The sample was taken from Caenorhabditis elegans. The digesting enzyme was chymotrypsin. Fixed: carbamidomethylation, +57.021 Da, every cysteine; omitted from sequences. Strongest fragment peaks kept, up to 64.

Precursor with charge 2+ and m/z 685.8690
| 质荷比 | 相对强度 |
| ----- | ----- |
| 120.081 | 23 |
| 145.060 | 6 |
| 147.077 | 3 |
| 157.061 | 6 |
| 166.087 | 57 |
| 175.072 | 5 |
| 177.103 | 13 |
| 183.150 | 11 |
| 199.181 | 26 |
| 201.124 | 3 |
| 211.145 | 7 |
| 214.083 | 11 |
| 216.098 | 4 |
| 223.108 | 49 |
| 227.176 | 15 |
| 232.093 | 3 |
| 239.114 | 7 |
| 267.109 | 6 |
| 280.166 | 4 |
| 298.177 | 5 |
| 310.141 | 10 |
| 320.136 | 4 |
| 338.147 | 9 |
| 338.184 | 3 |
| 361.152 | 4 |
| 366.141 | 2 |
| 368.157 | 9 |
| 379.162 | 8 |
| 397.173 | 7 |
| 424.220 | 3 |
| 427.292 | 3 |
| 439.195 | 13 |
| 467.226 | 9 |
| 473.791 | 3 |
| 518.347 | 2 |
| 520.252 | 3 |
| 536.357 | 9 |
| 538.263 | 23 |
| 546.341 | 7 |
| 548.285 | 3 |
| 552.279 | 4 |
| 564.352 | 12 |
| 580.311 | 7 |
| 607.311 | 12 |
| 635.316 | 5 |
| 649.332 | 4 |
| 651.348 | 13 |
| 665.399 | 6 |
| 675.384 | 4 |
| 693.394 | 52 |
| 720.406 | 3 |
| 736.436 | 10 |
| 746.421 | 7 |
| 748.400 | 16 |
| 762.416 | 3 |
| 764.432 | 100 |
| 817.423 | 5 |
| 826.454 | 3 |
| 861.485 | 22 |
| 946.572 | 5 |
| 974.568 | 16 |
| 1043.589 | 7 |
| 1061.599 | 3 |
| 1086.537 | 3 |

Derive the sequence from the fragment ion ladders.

Charge 2+ and m/z 685.8690 put the neutral mass of the precursor at 1369.723 Da.

y ions, from the C-terminus, starting at water plus a proton (19.018):
y1 166.087: +147.069 = F
y2 223.108: +57.021 = G
y3 310.141: +87.033 = S
y4 397.173: +87.032 = S
y6 607.311: +210.138 = possibly L/I + P
From the last y ion up to MH+: 763.42 = an unassigned stretch

b series, read from the N-terminus, beginning at a proton (1.007):
b2 227.176: +226.169 = tentatively L/I + L/I
b4 427.292: +200.116 = possibly L/I + S, or T + V
b5 564.352: +137.060 = H
b6 693.394: +129.042 = E
b7 764.432: +71.038 = A
b8 861.485: +97.053 = P
b9 974.568: +113.083 = L/I
b10 1061.599: +87.031 = S
Subtract the last b ion from the whole peptide (MH+, less water): 291.12 = possibly Q + Y

So far the sequence reads <gap 226.169><gap 200.116>HEAPLSSGF, with masses in place of the unread parts. Mass does not tell L from I, so L stands for either.

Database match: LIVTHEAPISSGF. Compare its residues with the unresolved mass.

- LI: calculated 226.168, observed 226.169
- VT: calculated 200.116, observed 200.116
The whole peptide comes to 1369.724 Da, against 1369.723 measured.

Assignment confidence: 0.99
Labelled peaks:
120.081 → imm F
145.060 → int(SG)
147.077 → int(SS-CO)
157.061 → int(SS-H2O)
166.087 → y1+
175.072 → int(SS)
183.150 → int(PI-CO)
199.181 → a2+
201.124 → int(VT)
211.145 → int(PI)
214.083 → int(SSG-H2O)
223.108 → y2+
227.176 → b2+
232.093 → int(SSG)
239.114 → int(TH)
267.109 → int(HE)
280.166 → int(PIS-H2O)
298.177 → int(PIS)
310.141 → y3+
320.136 → int(HEA-H2O)
338.147 → int(HEA)
338.184 → int(VTH)
368.157 → int(THE)
379.162 → y4-H2O+
397.173 → y4+
427.292 → b4+
439.195 → int(THEA)
467.226 → int(VTHE)
536.357 → a5+
546.341 → b5-H2O+
564.352 → b5+
607.311 → y6+
665.399 → a6+
675.384 → b6-H2O+
693.394 → b6+
736.436 → a7+
746.421 → b7-H2O+
764.432 → b7+
861.485 → b8+
946.572 → a9+
974.568 → b9+
1043.589 → b10-H2O+
1061.599 → b10+